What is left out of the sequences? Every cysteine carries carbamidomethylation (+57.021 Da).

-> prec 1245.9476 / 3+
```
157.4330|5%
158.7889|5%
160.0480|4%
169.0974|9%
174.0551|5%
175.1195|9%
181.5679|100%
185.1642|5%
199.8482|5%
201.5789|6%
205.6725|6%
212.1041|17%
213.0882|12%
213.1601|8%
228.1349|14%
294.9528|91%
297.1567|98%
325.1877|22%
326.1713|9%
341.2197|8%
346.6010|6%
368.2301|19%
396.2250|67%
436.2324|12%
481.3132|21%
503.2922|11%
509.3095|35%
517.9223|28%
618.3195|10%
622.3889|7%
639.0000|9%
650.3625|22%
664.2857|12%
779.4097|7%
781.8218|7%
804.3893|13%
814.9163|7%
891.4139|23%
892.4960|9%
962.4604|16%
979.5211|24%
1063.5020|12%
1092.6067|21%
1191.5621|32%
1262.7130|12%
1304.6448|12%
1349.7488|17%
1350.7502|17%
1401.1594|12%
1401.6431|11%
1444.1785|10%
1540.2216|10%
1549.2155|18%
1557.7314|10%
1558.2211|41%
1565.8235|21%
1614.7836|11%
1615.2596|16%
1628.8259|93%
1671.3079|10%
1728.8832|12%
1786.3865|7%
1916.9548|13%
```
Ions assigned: b3 (297.1567), b4 (396.2250), b5 (509.3095), y8 (979.5211), y5 (650.3625), y9 (1092.6067), a5 (481.3132), y13 (1565.8235), a4 (368.2301), y28-NH3^2+ (1549.2155), y11 isotope (1350.7502), y11 (1349.7488), y16 (1916.9548), y3 (436.2324), y14 (1728.8832), y10 (1262.7130), internal PMSPNH (664.2857), y28^2+ (1557.7314), y1 (175.1195), b2 (169.0974), y7 (892.4960), internal QVI (341.2197), y6 (779.4097), b6 (622.3889)
Leading candidate: PAQVILPMSPNHGTFGGDGMYSESK[+42.0106]LSLETLFNR
Confidence: 0.99
Modifications: acetylation on K25
Chemical formula: C165H255N43O52S2
Explained intensity: 41%
Bonds covered: 17 of 33
Taxon: Saccharomyces cerevisiae
Neutral mass: 3734.821 Da
Order taken from the database: P1-A2, P7-D18, G19-M20, S22-E23, T30-L31, F32-N33

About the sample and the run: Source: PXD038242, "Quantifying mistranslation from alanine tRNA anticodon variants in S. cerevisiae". The sample originates from Saccharomyces cerevisiae. Recorded for this sample: material: cells; medium: medium lacking leucine and uracil. Proteins were digested with trypsin. Mass spectrometer Orbitrap Eclipse, fragmentation HCD.